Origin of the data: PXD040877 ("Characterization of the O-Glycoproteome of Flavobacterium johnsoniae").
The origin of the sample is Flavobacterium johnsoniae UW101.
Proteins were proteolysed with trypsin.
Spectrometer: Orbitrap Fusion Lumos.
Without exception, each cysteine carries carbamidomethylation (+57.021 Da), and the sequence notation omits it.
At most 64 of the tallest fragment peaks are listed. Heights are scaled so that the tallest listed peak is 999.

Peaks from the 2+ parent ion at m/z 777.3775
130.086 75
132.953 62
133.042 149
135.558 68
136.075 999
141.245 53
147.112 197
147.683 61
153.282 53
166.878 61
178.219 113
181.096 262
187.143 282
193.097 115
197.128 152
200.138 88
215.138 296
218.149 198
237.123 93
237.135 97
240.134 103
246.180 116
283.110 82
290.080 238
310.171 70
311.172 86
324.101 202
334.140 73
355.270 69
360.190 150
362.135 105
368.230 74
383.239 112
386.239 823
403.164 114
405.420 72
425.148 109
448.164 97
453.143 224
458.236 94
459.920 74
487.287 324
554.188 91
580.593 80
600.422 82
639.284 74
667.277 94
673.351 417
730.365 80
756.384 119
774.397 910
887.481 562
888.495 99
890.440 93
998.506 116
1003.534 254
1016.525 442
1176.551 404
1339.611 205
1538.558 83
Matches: {"ITYCEITGETPAAK": "99%"}
Calculated monoisotopic mass: 1552.7443 Da
Intensity explained: 74%
Backbone bonds with an ion: 10 of 13
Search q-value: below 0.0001
From protein: Non-specific serine/threonine protein kinase (Fjoh_1760, A5FJ22)
Residues: 840-853
Species: Flavobacterium johnsoniae
Peak annotations:
130.086 75 y1-NH3+
132.953 62 ?
133.042 149 immonium C(cam)
135.558 68 ?
136.075 999 immonium Y
141.245 53 ?
147.112 197 y1+
147.683 61 ?
153.282 53 ?
166.878 61 ?
178.219 113 ?
181.096 262 ?
187.143 282 a2+
193.097 115 ?
197.128 152 b2-H2O+
200.138 88 y2-H2O+
215.138 296 b2+
218.149 198 y2+
237.123 93 ?
237.135 97 ?
240.134 103 int. PAA
246.180 116 ?
283.110 82 ?
290.080 238 int. CE
310.171 70 ?
311.172 86 ?
324.101 202 int. YC
334.140 73 ?
355.270 69 ?
360.190 150 b3-H2O+
362.135 105 ?
368.230 74 y4-H2O+
383.239 112 ?
386.239 823 y4+
403.164 114 int. CEI
405.420 72 ?
425.148 109 int. TYC
448.164 97 ?
453.143 224 int. YCE
458.236 94 ?
459.920 74 ?
487.287 324 y5+
554.188 91 int. TYCE
580.593 80 ?
600.422 82 ?
639.284 74 ?
667.277 94 b5+
673.351 417 y7+
730.365 80 ?
756.384 119 y8-H2O+
774.397 910 y8+
887.481 562 y9+
888.495 99 ?
890.440 93 ?
998.506 116 y10-H2O+
1003.534 254 ?
1016.525 442 y10+
1176.551 404 y11+
1339.611 205 y12+
1538.558 83 ?